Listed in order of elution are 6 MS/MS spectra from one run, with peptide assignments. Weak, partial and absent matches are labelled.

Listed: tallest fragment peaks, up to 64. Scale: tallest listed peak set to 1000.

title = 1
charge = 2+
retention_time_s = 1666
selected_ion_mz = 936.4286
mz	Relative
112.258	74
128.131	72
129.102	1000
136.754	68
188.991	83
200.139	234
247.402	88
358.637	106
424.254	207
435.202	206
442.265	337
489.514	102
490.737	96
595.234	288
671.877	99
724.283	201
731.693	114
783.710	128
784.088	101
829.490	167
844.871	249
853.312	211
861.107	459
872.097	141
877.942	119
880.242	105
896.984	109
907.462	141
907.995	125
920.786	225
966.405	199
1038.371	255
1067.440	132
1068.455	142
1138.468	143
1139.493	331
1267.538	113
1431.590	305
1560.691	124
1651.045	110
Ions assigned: none made
ID: no reliable match

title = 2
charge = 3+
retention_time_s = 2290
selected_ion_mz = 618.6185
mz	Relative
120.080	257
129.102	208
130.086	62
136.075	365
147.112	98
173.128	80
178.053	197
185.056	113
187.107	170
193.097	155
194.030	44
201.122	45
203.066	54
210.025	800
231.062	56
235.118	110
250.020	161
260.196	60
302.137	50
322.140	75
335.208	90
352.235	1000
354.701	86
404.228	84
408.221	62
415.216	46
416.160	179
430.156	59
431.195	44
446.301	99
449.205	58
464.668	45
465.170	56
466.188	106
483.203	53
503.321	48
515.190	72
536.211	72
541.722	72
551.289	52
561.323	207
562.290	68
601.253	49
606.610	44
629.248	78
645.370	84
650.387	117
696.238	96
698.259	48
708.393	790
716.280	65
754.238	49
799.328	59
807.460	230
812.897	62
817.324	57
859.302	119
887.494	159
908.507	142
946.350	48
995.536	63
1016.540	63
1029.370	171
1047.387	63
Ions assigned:
  120.080 imm(F)
  129.102 y1-H2O
  130.086 y1-NH3
  136.075 imm(Y)
  147.112 y1
  173.128 TV-CO internal
  201.122 TV internal
  203.066 a2
  231.062 b2
  235.118 PH internal
  260.196 y2
  354.701 y5++
  404.228 y6++
  415.216 DK[Carboxymethyl]L internal
  430.156 b7++
  446.301 y3
  449.205 FDK[Carboxymethyl] internal
  464.668 b8-H2O++
  465.170 b4
  466.188 PHAC[Carbamidomethyl] internal
  515.190 b9-H2O++
  536.211 b5
  561.323 y4
  562.290 FDK[Carboxymethyl]L internal
  629.248 PHAC[Carbamidomethyl]Y internal
  696.238 b6
  708.393 y5
  716.280 PHAC[Carbamidomethyl]YS internal
  807.460 y6
  859.302 b7
  908.507 y7
  946.350 b8
  995.536 y8
  1029.370 b9-H2O
  1047.387 b9
ID: DDPHAC[Carbamidomethyl]YSTVFDK[Carboxymethyl]LK [75%]

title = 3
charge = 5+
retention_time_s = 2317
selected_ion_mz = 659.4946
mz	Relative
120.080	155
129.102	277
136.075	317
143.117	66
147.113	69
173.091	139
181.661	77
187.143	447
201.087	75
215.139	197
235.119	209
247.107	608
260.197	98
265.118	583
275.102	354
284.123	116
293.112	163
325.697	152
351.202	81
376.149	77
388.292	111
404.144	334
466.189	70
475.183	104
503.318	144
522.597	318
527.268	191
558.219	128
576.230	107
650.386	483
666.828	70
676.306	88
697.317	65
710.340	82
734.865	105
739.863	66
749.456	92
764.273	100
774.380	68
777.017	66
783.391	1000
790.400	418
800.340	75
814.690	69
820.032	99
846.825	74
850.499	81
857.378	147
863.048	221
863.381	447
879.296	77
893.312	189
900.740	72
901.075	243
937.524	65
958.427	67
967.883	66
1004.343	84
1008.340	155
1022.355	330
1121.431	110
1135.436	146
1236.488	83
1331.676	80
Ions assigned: none made
ID: no confident match

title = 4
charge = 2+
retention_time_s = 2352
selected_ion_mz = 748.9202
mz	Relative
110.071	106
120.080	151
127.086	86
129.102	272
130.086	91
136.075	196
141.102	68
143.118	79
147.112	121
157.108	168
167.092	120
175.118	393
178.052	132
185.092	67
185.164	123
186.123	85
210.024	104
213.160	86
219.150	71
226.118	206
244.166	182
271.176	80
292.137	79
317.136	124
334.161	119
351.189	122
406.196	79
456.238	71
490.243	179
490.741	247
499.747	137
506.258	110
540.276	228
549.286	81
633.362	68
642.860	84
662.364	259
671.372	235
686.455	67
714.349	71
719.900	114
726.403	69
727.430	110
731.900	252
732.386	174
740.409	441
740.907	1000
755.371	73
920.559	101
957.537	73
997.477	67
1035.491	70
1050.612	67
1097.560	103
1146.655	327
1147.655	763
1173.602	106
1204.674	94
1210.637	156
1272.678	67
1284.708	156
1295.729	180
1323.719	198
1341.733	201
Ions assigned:
  110.071 imm(H)
  136.075 imm(Y)
  157.108 y1-H2O
  175.118 y1
  271.176 y2-NH3
  334.161 b2-NH3
  351.189 b2
  406.196 b6++
  490.243 b8-H2O++
  490.741 b8-NH3++
  540.276 b9-NH3++
  662.364 y11-NH3++
  686.455 y6
  740.409 prec-NH3++
  920.559 y8
  997.477 b8
  1146.655 y10
  1323.719 y11-NH3
ID: RH[Carbamidomethyl]PEYAVSVLLR [35%]

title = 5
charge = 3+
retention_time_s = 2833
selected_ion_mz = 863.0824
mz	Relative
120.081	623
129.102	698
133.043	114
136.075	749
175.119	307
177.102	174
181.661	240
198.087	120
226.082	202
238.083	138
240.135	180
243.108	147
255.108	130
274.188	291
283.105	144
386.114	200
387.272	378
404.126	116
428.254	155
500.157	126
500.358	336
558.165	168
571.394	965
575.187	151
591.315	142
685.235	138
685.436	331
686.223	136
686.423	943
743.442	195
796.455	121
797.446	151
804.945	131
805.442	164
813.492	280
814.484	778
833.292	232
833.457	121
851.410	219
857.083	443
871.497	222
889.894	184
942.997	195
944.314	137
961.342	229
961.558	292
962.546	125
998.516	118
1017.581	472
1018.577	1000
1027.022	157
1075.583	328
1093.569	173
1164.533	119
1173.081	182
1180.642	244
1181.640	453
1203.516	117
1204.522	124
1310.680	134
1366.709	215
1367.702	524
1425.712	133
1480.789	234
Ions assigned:
  120.081 imm(F)
  133.043 imm(C(cam))
  136.075 imm(Y)
  175.119 y1
  226.082 b2-NH3
  243.108 b2
  274.188 y2
  386.114 b3-NH3
  387.272 y3
  404.126 C[Carbamidomethyl]DQ internal
  500.157 b4-H2O
  500.358 y4
  571.394 y5
  685.436 y6
  796.455 y7-NH3
  813.492 y7
  833.457 y14++
  857.083 prec-H2O+++
  1017.581 y9
  1027.022 y17-NH3++
  1164.533 y19-NH3++
  1173.081 y19++
  1180.642 y10
  1203.516 b9-H2O
  1204.522 b9-H2O iso1
  1366.709 y12
ID: QNC[Carbamidomethyl]DQFEK[Carboxymethyl]LGEYGFQNALIVR [60%]

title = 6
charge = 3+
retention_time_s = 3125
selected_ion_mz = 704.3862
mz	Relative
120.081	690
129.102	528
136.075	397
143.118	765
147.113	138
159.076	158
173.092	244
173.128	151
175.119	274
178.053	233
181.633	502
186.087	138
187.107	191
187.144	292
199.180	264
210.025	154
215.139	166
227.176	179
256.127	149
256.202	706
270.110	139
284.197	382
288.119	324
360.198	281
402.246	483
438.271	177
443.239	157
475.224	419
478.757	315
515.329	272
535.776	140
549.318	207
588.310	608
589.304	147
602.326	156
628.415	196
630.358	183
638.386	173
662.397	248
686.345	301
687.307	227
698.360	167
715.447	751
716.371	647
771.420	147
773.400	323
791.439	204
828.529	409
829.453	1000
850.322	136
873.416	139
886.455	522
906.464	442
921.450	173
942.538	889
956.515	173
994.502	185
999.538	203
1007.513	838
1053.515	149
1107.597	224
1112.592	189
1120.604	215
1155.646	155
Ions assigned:
  143.118 a1
  175.119 y1
  256.202 a2
  284.197 b2
  360.198 y3
  438.271 b4-H2O
  475.224 y4
  588.310 y5
  638.386 b6-H2O
  698.360 y6-H2O
  716.371 y6
  771.420 b7
  829.453 y7
  942.538 y8
  956.515 b9
  1053.515 b10-NH3
  1155.646 y10
ID: [Carbamidomethyl]-ILTATVDNANVLLQIDNAR [45%]; alternatively ILTATVD[Carbamidomethyl]NANVLLQIDNAR [5%]
The peaks do not settle the modification site.

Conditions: The sample was taken from Mus musculus. Sample details: material: keratinocytes; genotype: Cre-inducible TurboID-MAP3K1 transgenic. The protease here was trypsin. How were the spectra acquired? On Orbitrap Eclipse, using HCD.